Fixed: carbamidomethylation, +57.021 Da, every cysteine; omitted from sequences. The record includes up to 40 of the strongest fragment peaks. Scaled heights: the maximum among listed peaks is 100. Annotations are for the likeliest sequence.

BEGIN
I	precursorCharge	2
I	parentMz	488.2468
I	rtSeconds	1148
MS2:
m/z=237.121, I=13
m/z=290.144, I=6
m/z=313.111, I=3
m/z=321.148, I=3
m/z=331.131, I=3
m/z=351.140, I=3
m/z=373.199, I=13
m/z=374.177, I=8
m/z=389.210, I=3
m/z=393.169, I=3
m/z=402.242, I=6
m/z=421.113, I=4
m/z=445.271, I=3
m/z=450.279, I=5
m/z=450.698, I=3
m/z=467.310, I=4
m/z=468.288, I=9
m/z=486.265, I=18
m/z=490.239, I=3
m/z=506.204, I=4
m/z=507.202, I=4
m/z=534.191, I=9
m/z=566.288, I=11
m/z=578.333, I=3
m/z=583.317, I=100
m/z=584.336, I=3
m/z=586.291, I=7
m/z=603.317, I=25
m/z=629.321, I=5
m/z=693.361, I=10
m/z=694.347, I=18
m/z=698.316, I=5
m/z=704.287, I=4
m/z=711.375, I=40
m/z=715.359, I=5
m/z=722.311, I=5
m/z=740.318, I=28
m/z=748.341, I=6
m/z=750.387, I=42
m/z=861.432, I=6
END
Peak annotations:
- y2 +RD, 290.144
- y3 +V, 389.210
- y4 +P, 486.265
- y5 +P, 583.317
- y6 +Q, 711.375
- y5-NH3, 566.288
- y6-H2O, 693.361
- y6-NH3, 694.347
- a2, 237.121
- PPVR internal, 450.279
Proposed peptide: TYQPPVRD, confident
Theoretical neutral mass: 974.4821 Da
Precursor error: -3.2 ppm
Explained intensity: 50%
Backbone bonds with an ion: 5 of 7
From protein: 3-methylmercaptopropionyl-CoA dehydrogenase (CCNA_00078, A0A0H3C3Q3)
Specificity: one end was not made by the enzyme
Stretches of unproven order: T1-Y2, R7-D8

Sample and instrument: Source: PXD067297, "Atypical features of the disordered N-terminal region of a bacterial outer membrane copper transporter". Sample: Caulobacter vibrioides NA1000. Sample details: strain: NA1000; medium: PYE. The enzyme used for digestion was trypsin. MS/MS acquired on timsTOF Pro.